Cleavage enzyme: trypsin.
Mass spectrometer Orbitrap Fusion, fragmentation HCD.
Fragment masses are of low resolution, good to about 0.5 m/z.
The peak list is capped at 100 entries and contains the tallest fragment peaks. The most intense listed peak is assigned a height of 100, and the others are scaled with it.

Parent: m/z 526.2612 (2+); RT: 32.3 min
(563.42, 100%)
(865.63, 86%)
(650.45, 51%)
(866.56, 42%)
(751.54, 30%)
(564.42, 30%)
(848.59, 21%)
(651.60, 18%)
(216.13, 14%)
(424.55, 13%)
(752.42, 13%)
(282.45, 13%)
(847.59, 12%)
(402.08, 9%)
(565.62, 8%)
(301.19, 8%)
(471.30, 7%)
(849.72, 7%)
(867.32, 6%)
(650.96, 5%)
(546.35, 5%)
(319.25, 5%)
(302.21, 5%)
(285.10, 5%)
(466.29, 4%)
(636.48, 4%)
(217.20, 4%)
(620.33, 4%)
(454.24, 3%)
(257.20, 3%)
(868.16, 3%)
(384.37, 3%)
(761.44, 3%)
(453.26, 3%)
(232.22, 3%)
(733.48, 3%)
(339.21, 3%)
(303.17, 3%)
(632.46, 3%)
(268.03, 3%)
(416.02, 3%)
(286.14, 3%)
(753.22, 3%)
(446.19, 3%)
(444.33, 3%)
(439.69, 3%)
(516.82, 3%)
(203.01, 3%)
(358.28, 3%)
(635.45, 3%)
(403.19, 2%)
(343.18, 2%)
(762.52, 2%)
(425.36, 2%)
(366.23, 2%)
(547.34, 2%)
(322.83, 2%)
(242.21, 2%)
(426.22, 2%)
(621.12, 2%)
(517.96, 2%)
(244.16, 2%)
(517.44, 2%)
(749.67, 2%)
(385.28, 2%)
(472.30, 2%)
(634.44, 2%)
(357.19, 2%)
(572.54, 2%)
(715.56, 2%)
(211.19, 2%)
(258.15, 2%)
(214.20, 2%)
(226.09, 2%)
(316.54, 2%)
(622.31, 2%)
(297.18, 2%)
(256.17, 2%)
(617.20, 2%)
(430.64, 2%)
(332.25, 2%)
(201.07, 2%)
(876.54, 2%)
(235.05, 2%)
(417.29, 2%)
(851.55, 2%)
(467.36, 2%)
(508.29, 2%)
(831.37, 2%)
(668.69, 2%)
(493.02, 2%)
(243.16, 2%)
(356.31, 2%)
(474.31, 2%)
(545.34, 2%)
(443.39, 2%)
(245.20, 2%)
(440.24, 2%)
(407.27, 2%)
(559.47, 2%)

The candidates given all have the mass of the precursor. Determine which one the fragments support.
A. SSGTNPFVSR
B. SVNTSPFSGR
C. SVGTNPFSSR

B
The matched b and y ions number 4 for A, 11 for B and 3 for C.

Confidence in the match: firm, 99%
Peak identities: 232.22 y2, 282.45 y5++, 301.19 b3, 319.25 y3, 384.37 b4-H2O, 424.55 y8-H2O++, 466.29 y4, 467.36 y4 13C, 471.30 b5-H2O, 546.35 y5-NH3, 547.34 y5-NH3 13C, 563.42 y5, 564.42 y5 13C, 632.46 y6-H2O, 650.45 y6, 751.54 y7, 752.42 y7 13C, 847.59 y8-H2O, 865.63 y8, 866.56 y8 13C